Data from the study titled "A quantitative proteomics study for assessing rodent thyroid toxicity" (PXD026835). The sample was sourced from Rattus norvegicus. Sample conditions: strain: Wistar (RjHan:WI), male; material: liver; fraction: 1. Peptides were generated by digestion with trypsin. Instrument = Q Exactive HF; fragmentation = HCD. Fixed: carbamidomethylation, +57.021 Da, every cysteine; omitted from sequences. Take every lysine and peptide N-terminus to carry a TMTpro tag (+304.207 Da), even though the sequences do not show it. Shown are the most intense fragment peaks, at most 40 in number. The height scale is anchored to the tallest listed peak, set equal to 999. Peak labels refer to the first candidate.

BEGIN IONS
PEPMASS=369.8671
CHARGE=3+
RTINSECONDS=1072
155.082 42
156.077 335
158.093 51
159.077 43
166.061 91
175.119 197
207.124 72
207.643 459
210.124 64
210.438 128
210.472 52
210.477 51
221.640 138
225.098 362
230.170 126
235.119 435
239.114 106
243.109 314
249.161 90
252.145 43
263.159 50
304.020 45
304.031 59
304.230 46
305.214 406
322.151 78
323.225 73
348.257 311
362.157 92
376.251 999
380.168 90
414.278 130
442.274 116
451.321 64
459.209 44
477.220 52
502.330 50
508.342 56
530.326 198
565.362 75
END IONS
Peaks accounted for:
y1 +H: 156.077
y2 +S: 243.109
y3 +H: 380.168
y4 +P: 477.220
y4++: 239.114
b1 +A: 376.251
b3 +PG: 530.326
y2-H2O: 225.098
y3-H2O: 362.157
y4-H2O: 459.209
a1: 348.257
a3: 502.330
int(PG): 155.082
int(GT): 159.077
int(PH-CO): 207.124
int(PH): 235.119
int(PHS): 322.151
intact tag: 305.214
Peptide: APGTPHSH (near certain)
Modified residues: only the fixed ones | Formula: C42[13C]7H75N13[15N]2O14 | Calculated mass: 1106.5793 Da | Precursor mass error: +0.1 ppm | Explained intensity: 65% | Protein's organism: Rattus norvegicus | Stretches of unproven order: P2-G3